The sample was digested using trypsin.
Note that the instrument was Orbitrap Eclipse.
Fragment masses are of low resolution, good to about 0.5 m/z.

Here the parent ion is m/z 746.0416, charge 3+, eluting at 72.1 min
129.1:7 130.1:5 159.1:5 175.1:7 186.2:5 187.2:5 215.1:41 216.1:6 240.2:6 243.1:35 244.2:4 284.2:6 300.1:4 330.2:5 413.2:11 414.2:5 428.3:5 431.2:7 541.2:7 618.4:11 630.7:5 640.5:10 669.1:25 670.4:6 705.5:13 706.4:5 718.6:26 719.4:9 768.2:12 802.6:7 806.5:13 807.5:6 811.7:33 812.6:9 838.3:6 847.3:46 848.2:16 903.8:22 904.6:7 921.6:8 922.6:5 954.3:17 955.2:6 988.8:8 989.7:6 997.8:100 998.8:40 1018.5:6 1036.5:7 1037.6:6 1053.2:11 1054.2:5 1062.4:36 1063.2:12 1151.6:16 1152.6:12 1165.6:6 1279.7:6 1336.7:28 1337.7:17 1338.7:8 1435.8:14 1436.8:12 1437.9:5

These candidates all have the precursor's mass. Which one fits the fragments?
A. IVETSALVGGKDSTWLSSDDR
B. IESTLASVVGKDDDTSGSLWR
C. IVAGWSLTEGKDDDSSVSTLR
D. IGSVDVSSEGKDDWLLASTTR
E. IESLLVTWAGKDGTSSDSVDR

Candidate B: IESTLASVVGKDDDTSGSLWR.

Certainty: 99%
Interpreted peaks: y1 = 175.1, y5 = 618.4, y6 = 705.5, y7 = 806.5, y8 = 921.6, y9 = 1036.5, y10 = 1151.6, y11 = 1279.7, y11(2+) = 640.5, y12 = 1336.7, y12(2+) = 669.1, y13 = 1435.8, y13(2+) = 718.6, y14(2+) = 768.2, y15(2+) = 811.7, y16(2+) = 847.3, y17(2+) = 903.8, y18(2+) = 954.3, y19(2+) = 997.8, y20(2+) = 1062.4, b2 = 243.1, b3 = 330.2, b4 = 431.2, y9-H2O = 1018.5, y15-H2O(2+) = 802.6, y19-H2O(2+) = 988.8, y20-H2O(2+) = 1053.2, b4-H2O = 413.2, a2 = 215.1, imm W = 159.1, y6+i = 706.4, y7+i = 807.5, y8+i = 922.6, y9+i = 1037.6, y10+i = 1152.6, y12+i = 1337.7, y13+i = 1436.8